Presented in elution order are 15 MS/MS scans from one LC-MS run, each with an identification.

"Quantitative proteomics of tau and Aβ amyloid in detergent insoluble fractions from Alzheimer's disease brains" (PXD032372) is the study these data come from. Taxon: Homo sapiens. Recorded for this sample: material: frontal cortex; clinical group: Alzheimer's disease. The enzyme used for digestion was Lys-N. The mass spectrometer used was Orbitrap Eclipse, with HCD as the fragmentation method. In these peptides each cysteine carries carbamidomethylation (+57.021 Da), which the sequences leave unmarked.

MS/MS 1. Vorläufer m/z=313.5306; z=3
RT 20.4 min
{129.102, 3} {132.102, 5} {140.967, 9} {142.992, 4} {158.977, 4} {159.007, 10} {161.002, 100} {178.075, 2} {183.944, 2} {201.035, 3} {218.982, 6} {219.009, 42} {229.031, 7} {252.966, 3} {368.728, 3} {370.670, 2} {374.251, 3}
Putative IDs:
  KKAHLGTAL, 90%
Modifications: none; Molecular formula: C42H75N13O11; Calculated monoisotopic mass: 937.5709 Da; Precursor error: -1.0 ppm; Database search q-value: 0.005; Taxon: Homo sapiens; Observed mass: 937.570 Da; Residues the ladder does not order: A3-T7
Fragment ions:
132.10 → y1
129.10 → b2++
368.73 → b7++

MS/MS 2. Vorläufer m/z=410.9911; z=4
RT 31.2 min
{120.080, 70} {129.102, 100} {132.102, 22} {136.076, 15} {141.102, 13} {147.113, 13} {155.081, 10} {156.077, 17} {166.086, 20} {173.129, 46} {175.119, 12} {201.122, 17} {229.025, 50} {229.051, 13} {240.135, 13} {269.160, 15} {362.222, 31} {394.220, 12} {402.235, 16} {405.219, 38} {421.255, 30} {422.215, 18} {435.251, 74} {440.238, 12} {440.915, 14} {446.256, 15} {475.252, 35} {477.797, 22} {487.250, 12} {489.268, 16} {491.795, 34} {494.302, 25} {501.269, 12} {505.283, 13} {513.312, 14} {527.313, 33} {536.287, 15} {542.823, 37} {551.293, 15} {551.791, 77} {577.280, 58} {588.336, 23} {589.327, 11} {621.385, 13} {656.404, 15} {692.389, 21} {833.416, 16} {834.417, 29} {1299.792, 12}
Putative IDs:
  KRRVAEELALEQAK, 90%
Modifications: none; Molecular formula: C70H125N23O22; Calculated monoisotopic mass: 1639.9370 Da; Precursor error: -1.0 ppm; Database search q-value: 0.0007; Taxon: Homo sapiens; Observed mass: 1639.935 Da; Residues the ladder does not order: K1-V4, A5-E7, E11-A13
Fragment ions:
129.10 → y1-H2O
435.25 → b7++
475.25 → y4
491.80 → b8++
527.31 → b9++
588.34 → y5
201.12 → y2-NH3
551.29 → y10++
147.11 → y1

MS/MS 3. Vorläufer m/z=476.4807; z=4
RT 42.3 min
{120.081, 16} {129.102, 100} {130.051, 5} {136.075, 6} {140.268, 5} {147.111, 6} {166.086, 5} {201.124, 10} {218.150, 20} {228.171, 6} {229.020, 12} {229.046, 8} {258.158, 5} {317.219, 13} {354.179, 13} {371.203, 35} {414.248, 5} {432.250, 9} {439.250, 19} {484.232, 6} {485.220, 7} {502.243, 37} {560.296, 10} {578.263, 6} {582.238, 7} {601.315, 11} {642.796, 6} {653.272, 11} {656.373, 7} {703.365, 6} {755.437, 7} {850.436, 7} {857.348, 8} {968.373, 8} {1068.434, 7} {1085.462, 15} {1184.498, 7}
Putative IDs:
  KGNAMVEEGHFAAEDVKA, 90%
Modifications: none; Molecular formula: C81H127N23O28S; Calculated monoisotopic mass: 1901.8942 Da; Precursor error: -0.2 ppm; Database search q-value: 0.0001; Taxon: Homo sapiens; Observed mass: 1901.894 Da; Residues the ladder does not order: K1-A4, E7-H10, A12-E14, K17-A18
Fragment ions:
502.24 → b5
371.20 → b4
218.15 → y2
120.08 → immonium F
317.22 → y3
354.18 → b4-NH3
601.32 → b6
201.12 → y2-NH3
432.25 → y4
850.44 → y8
485.22 → b5-NH3
228.17 → int VK
484.23 → b5-H2O
642.80 → y12-H2O++
703.37 → y7

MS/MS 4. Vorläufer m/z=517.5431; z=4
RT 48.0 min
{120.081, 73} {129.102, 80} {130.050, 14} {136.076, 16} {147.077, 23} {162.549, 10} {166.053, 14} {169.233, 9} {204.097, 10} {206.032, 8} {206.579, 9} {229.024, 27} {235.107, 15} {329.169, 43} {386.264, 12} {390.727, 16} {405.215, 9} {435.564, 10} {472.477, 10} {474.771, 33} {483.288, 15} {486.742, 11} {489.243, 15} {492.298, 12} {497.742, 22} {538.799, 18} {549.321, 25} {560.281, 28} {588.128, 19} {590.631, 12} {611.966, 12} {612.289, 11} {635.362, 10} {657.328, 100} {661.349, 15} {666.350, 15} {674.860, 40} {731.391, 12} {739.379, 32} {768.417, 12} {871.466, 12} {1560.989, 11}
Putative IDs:
  KLKSELVANNVTLPAGEQR, 90%
Modifications: none; Molecular formula: C89H155N27O29; Calculated monoisotopic mass: 2066.1484 Da; Precursor error: -2.5 ppm; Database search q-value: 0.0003; Taxon: Homo sapiens; Observed mass: 2066.143 Da; Residues the ladder does not order: K1-N9, T12-L13, G16-R19
Fragment ions:
657.33 → y6
329.17 → y6++
560.28 → y5
549.32 → b10++
489.24 → y4
483.29 → b9-H2O++
871.47 → y8
492.30 → b9++

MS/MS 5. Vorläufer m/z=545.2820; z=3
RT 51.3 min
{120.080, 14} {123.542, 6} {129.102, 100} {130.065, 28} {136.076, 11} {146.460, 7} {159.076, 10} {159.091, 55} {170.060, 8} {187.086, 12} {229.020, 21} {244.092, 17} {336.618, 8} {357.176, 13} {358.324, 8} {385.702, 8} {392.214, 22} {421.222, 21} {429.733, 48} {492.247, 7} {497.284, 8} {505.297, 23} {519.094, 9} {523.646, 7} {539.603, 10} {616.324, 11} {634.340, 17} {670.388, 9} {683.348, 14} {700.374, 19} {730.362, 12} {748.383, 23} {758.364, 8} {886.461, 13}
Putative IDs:
  KAKWDAWNELKGTS, 90%
Modifications: none; Molecular formula: C74H112N20O22; Calculated monoisotopic mass: 1632.8260 Da; Precursor error: -1.1 ppm; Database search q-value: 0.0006; Taxon: Homo sapiens; Observed mass: 1632.824 Da; Residues the ladder does not order: K1-A6, K11-S14
Fragment ions:
159.09 → immonium W
748.38 → y7
505.30 → y5
392.21 → y4
700.37 → b6
634.34 → y6
683.35 → b6-NH3
886.46 → b7
357.18 → int NEL
616.32 → y6-H2O
539.60 → p-NH3+++
497.28 → b4-NH3
492.25 → b8-NH3++

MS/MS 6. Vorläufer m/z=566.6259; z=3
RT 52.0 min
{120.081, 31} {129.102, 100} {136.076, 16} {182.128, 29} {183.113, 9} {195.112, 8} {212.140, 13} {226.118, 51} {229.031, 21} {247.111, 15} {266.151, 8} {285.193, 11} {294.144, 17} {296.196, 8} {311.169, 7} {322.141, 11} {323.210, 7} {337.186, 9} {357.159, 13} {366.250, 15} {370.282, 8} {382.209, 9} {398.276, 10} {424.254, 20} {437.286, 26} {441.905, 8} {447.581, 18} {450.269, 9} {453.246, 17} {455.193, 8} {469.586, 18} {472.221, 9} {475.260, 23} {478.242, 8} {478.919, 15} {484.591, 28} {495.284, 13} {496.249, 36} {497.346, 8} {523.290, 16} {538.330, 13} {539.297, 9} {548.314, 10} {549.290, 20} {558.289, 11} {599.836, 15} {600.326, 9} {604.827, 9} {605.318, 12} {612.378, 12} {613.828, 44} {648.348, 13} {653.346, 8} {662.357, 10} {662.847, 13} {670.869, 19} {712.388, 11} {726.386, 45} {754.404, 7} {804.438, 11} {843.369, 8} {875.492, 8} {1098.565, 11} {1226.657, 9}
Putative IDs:
  KGVIVDKDFSHPQMP, 99%
Modifications: none; Molecular formula: C76H120N20O22S; Calculated monoisotopic mass: 1696.8607 Da; Precursor error: -2.8 ppm; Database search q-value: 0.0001; Taxon: Homo sapiens; Observed mass: 1696.856 Da; Residues the ladder does not order: K1-V3, K7-H11, M14-P15
Fragment ions:
726.39 → b13++
613.83 → b11++
120.08 → immonium F
247.11 → y2
357.16 → y3-H2O
605.32 → b11-NH3++
612.38 → b6
285.19 → b3
398.28 → b4
662.36 → b12++
472.22 → y4
1226.66 → b11
604.83 → b11-H2O++
455.19 → y4-NH3
497.35 → b5
653.35 → b12-H2O++
370.28 → a4

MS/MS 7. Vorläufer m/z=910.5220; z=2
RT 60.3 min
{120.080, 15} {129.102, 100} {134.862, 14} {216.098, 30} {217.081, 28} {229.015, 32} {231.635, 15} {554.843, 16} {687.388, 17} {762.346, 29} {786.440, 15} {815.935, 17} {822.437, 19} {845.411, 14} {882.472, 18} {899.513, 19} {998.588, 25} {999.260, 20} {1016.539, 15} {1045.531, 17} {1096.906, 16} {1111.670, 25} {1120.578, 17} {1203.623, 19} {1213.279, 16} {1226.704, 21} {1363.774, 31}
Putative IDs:
  KSQIHDIVLVGGSTRIP, 90%
Modifications: none; Molecular formula: C80H138N24O24; Calculated monoisotopic mass: 1819.0316 Da; Precursor error: -1.2 ppm; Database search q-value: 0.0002; Taxon: Homo sapiens; Observed mass: 1819.029 Da; Residues the ladder does not order: K1-I4, G11-P17
Fragment ions:
1363.77 → y13
998.59 → y10
1111.67 → y11
1226.70 → y12
899.51 → y9
822.44 → b7
687.39 → y7
786.44 → y8

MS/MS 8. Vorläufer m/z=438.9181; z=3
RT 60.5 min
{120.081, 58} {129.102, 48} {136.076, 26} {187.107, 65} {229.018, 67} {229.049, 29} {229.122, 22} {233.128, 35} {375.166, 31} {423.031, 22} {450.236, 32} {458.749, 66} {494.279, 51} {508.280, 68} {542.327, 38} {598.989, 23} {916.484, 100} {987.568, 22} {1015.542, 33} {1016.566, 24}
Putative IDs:
  KKGLDPYNVLAP, 90%
Modifications: none; Molecular formula: C61H99N15O17; Calculated monoisotopic mass: 1313.7343 Da; Precursor error: -1.4 ppm; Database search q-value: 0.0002; Taxon: Homo sapiens; Observed mass: 1313.732 Da; Residues the ladder does not order: G3-D5, P6-N8, A11-P12
Fragment ions:
916.48 → b8
508.28 → b9++
458.75 → b8++
187.11 → y2
129.10 → b2++
542.33 → b5
450.24 → b8-NH3++
375.17 → int PYN
136.08 → immonium Y

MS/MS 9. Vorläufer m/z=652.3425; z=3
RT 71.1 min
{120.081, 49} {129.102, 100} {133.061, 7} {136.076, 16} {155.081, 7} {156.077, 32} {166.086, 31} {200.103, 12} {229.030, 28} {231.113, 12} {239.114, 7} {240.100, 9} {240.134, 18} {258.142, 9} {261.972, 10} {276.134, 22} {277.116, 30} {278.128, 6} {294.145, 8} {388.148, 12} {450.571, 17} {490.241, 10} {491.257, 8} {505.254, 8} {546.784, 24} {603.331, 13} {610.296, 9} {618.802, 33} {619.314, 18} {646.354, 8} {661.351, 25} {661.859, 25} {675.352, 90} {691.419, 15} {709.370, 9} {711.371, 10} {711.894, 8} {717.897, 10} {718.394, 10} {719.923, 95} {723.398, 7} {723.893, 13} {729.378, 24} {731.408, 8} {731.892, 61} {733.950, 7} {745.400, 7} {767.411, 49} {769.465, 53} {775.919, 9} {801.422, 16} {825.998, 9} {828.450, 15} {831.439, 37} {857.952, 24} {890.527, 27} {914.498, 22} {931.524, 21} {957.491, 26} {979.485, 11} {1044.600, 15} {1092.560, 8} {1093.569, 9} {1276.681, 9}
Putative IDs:
  KEPVSRHLCELLAQQF, 90%
Modifications: only the fixed ones; Molecular formula: C86H139N25O25S; Calculated monoisotopic mass: 1954.0095 Da; Precursor error: -1.9 ppm; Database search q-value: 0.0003; Taxon: Homo sapiens; Observed mass: 1954.006 Da; Residues the ladder does not order: K1-E2, P3-E10
Fragment ions:
675.35 → b11++
731.89 → b12++
767.41 → b13++
120.08 → immonium F
831.44 → b14++
618.80 → b10++
166.09 → y1
277.12 → y2-NH3
276.13 → y2-H2O
240.13 → b2-H2O
258.14 → b2
610.30 → b10-NH3++
294.15 → y2

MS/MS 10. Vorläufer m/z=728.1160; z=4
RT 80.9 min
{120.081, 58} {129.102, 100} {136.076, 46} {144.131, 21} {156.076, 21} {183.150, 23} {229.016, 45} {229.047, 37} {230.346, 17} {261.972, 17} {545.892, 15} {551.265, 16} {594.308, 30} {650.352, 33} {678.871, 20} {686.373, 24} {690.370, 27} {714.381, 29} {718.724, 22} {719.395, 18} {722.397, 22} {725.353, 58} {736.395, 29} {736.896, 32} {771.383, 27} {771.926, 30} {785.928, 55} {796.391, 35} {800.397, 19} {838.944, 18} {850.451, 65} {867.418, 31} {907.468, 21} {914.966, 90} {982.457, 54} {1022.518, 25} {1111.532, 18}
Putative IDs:
  KRSRGFGFVTYATVEEVDAAMNARPH, 90%
Modifications: none; Molecular formula: C127H197N39O38S; Calculated monoisotopic mass: 2908.4402 Da; Precursor error: -1.8 ppm; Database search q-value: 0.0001; Observed mass: 2908.435 Da; Residues the ladder does not order: K1-Y11, A12-T13, N22-P25
Fragment ions:
914.97 → b16++
850.45 → b15++
120.08 → immonium F
725.35 → y6
785.93 → b14++
982.46 → y9
136.08 → immonium Y
796.39 → y7
650.35 → b11++
736.90 → b13++ isotope
867.42 → y8
594.31 → y5
736.40 → b13++
156.08 → y1

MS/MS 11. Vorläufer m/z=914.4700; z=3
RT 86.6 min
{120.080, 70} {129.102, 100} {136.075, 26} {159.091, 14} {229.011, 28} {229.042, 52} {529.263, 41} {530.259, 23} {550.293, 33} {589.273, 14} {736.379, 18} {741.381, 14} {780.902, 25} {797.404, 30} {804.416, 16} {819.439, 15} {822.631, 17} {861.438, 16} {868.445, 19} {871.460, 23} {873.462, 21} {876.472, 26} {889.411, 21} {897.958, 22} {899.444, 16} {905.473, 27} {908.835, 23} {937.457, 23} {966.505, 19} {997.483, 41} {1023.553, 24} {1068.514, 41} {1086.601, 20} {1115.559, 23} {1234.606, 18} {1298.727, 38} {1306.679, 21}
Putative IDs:
  KVQRAVCMLSNTTAIAEAWARLDH, 90%
Modifications: only the fixed ones; Molecular formula: C117H193N37O35S2; Calculated monoisotopic mass: 2740.3901 Da; Precursor error: -0.7 ppm; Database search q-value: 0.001; Observed mass: 2740.388 Da; Residues the ladder does not order: K1-R4, A5-L9, S10-A14, W19-H24
Fragment ions:
1068.51 → y9
997.48 → y8
797.40 → y6
780.90 → b14++
1115.56 → y20++
1086.60 → b9
868.45 → y7
736.38 → b13-H2O++
159.09 → immonium W

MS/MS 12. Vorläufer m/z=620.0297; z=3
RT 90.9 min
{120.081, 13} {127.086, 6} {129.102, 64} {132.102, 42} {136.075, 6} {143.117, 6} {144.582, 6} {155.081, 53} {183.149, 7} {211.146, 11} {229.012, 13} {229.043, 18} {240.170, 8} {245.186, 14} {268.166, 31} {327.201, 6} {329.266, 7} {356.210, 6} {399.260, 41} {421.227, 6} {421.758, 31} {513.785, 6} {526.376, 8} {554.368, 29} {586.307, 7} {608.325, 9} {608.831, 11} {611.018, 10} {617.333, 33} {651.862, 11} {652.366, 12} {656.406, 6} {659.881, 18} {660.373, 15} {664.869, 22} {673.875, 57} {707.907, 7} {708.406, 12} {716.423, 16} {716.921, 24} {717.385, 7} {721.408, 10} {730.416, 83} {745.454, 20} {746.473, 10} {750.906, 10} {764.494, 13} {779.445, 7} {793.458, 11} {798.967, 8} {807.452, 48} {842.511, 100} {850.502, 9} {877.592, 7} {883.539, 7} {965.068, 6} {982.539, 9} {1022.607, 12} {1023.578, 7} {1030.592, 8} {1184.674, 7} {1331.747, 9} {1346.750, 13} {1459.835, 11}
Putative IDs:
  KTAEFQVARTTLLPGLL, 90%
Modifications: none; Molecular formula: C85H144N22O24; Calculated monoisotopic mass: 1857.0724 Da; Precursor error: -2.7 ppm; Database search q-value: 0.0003; Taxon: Homo sapiens; Observed mass: 1857.067 Da; Residues the ladder does not order: K1-T11, P14-G15
Fragment ions:
730.42 → b13++
673.88 → b12++
807.45 → b15++
132.10 → y1
399.26 → y4
617.33 → b11++
268.17 → int LPG
664.87 → b12-H2O++
245.19 → y2
1346.75 → b12
120.08 → immonium F
608.83 → b11-H2O++ isotope
1459.84 → b13
721.41 → b13-H2O++
608.33 → b11-H2O++
Another precursor seems to contribute: KVNIVPLIAKADCLVPSEIRKL, 4+, precursor 619.87. Ions: b5 554.37, y6 745.45, y7 842.51, b8 877.59

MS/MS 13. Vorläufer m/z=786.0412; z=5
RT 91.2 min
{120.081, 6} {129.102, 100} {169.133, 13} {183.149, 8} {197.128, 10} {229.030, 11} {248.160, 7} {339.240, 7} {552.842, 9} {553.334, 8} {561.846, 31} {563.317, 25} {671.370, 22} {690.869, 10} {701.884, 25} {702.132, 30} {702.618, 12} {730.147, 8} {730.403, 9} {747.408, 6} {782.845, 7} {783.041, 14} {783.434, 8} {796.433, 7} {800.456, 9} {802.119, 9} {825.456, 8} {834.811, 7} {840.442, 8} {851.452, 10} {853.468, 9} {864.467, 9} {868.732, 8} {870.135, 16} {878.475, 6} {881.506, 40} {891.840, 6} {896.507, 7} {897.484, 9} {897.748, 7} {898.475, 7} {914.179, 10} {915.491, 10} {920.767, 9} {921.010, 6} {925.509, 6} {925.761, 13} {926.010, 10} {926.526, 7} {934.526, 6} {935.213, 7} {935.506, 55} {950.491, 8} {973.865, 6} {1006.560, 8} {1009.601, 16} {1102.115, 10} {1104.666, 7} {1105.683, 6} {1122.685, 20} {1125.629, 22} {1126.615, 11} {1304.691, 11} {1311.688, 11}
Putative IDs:
  KVLDSGAPIKIPVGPETLGRIM[+15.9949]NVIGEPIDERGPIKT, 90%
Modifications: oxidation on M22; Molecular formula: C174H297N47O53S; Calculated monoisotopic mass: 3925.1711 Da; Precursor error: -0.4 ppm; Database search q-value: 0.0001; Taxon: Homo sapiens; Observed mass: 3925.170 Da; Residues the ladder does not order: K1-A7, P8-I9, P12-V13, G14-V24, G26-E27, P28-I29, E31-I35, K36-T37
Fragment ions:
935.51 → y26+++
881.51 → b9
561.85 → b11++
563.32 → y10++
1125.63 → y10
671.37 → b7
1122.69 → b11
1009.60 → b10
870.14 → y24+++
169.13 → int PV-CO
1311.69 → y12
1304.69 → y24++
197.13 → int PV
915.49 → y8
800.46 → y7
552.84 → b11-H2O++
897.48 → y8-H2O
783.43 → y7-NH3
553.33 → b11-NH3++
248.16 → y2
339.24 → int PIK
834.81 → b24+++
898.48 → y8-NH3
1104.67 → b11-H2O
934.53 → b27+++

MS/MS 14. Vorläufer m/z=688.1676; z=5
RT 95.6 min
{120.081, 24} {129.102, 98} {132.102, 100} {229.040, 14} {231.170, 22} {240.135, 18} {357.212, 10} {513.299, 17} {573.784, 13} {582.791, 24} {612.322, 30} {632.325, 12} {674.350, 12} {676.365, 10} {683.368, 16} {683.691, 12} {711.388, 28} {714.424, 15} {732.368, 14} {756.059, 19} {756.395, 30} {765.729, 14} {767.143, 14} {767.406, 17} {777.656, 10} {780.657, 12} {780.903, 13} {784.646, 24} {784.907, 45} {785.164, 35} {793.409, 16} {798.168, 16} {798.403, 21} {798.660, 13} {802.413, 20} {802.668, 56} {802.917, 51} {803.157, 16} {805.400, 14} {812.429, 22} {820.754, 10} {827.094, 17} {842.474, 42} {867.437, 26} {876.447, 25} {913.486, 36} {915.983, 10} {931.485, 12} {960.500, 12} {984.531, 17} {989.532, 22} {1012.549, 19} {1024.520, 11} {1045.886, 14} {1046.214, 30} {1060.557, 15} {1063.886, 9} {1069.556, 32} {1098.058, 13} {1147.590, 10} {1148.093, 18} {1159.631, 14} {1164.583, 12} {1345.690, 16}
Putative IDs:
  KEVGVYEALKDDSWLKGEFVTTVQQRGAAVI, 99%
Modifications: none; Molecular formula: C155H246N40O48; Calculated monoisotopic mass: 3435.8038 Da; Precursor error: -0.6 ppm; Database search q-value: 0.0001; Taxon: Homo sapiens; Observed mass: 3435.802 Da; Residues the ladder does not order: K1-E2, G4-V5, K10-D12, S13-L15, G17-E18, T21-V23, Q25-A28
Fragment ions:
132.10 → y1
842.47 → y8
1069.56 → b29+++
1046.21 → b28+++ isotope
867.44 → b15++
876.45 → b8
120.08 → immonium F
231.17 → y2
989.53 → b9
1148.09 → b20++ isotope
240.14 → b2-H2O
513.30 → b5
714.42 → y7
1060.56 → y29+++
1045.89 → b28+++
732.37 → b19+++
805.40 → b7
1098.06 → b19++
931.49 → b16++
674.35 → b12++
1024.52 → b18++
357.21 → b3
676.37 → b6
1147.59 → b20++

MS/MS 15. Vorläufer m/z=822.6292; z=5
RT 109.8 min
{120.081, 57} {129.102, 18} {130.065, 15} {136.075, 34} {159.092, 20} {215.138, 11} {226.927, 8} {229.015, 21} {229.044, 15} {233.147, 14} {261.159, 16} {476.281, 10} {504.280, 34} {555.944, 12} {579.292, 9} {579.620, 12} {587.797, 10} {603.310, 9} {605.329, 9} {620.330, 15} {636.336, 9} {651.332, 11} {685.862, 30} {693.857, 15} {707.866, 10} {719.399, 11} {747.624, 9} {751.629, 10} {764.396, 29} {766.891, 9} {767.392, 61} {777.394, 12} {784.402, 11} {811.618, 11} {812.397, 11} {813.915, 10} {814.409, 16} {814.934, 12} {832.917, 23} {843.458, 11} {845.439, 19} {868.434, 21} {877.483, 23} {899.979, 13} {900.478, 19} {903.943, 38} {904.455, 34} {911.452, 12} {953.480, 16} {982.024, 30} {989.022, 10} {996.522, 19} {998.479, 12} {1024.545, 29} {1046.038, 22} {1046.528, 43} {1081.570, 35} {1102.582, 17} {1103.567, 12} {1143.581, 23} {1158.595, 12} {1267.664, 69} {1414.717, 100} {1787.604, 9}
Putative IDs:
  KGNYAERVGAGAPVYMAAVLEYLTAEILELAGNAARDNK, 90%
Modifications: none; Molecular formula: C181H290N50O57S; Calculated monoisotopic mass: 4108.1052 Da; Precursor error: +1.1 ppm; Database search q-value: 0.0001; Observed mass: 4108.110 Da; Residues the ladder does not order: K1-A10, E21-Y22, T24-L28, E29-A31, G32-A34, A35-D37, N38-K39
Fragment ions:
767.39 → b15++
1046.53 → b10
903.94 → b18++
136.08 → immonium Y
685.86 → b14++
1143.58 → y21-NH3++
832.92 → b16++
1046.04 → y19++
868.43 → b17++
845.44 → y8
900.48 → b8-H2O
129.10 → y1-H2O
1102.58 → y20++
953.48 → b19++
261.16 → y2
899.98 → y17++
1103.57 → b11
1158.60 → y11
843.46 → y16++
784.40 → y15-NH3++
587.80 → b12++
579.29 → b17+++
636.34 → b13++
603.31 → y5